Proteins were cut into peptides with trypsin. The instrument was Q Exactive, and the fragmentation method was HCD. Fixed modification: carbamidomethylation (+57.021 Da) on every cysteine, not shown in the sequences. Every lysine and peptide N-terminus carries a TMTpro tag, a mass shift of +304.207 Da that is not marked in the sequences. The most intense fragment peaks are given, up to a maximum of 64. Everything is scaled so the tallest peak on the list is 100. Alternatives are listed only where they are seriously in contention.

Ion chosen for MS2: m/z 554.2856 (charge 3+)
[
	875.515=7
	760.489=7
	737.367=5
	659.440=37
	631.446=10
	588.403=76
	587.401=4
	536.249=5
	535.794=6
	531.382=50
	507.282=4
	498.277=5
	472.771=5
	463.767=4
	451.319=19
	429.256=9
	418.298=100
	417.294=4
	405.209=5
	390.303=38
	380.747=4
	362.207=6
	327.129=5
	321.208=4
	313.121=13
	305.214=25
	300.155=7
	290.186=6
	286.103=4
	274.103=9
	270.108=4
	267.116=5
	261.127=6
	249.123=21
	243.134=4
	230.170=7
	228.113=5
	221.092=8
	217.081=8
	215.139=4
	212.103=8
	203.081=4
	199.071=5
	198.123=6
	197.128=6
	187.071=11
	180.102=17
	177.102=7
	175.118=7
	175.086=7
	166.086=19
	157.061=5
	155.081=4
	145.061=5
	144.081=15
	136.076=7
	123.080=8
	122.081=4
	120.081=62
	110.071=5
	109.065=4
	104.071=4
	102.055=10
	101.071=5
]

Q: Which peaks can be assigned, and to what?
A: 102.055 [imm. E]; 120.081 [imm. F]; 145.061 [internal SG]; 166.086 [y1]; 187.071 [internal GE]; 199.071 [internal TD-H2O]; 215.139 [internal EL-CO]; 217.081 [internal TD]; 243.134 [internal EL]; 249.123 [y2-CH4SO]; 261.127 [internal LM[Oxidation]]; 274.103 [internal SGE]; 300.155 [internal GEL]; 305.214 [cleaved tag]; 313.121 [y2]; 362.207 [y3-CH4SO]; 390.303 [a1]; 418.298 [b1]; 531.382 [b2]; 588.403 [b3]; 631.446 [a4]; 659.440 [b4]; 760.489 [b5]; 875.515 [b6]

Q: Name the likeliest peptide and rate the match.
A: IIGATDSSGELM[Oxidation]F (confident, 99%)

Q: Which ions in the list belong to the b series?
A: b1, b2, b3, b4, b5 and b6.

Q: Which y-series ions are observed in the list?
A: y1 and y2.

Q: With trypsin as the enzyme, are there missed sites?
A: It has none.

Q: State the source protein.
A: Chromobox protein homolog 1 (CBX1, P83916), residues 122 to 134; it is shared, with other genes numbering 1.